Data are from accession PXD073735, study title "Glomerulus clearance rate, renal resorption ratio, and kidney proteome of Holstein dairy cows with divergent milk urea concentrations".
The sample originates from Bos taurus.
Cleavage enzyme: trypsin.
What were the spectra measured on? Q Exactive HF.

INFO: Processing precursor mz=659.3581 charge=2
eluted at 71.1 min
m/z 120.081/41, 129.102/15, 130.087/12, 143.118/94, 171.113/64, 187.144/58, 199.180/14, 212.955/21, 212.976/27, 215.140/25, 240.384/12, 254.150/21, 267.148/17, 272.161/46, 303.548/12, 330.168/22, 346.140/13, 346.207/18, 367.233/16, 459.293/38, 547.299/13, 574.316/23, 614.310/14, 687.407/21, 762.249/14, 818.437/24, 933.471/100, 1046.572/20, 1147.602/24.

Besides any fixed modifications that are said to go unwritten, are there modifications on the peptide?
The answer is no.

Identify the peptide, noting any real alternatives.
AVTLDMLDLGAAK
Confidence: 99%
Not ruled out: n/a

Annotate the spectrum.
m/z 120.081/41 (?), 129.102/15 (y1-18), 130.087/12 (y1-17), 143.118/94 (a2), 171.113/64 (b2), 187.144/58 (internal TL-28), 199.180/14 (?), 212.955/21 (?), 212.976/27 (?), 215.140/25 (internal TL), 240.384/12 (?), 254.150/21 (b3-18), 267.148/17 (?), 272.161/46 (b3), 303.548/12 (?), 330.168/22 (internal TLD), 346.140/13 (?), 346.207/18 (y4), 367.233/16 (b4-18), 459.293/38 (y5), 547.299/13 (?), 574.316/23 (y6), 614.310/14 (?), 687.407/21 (y7), 762.249/14 (?), 818.437/24 (y8), 933.471/100 (y9), 1046.572/20 (?), 1147.602/24 (y11).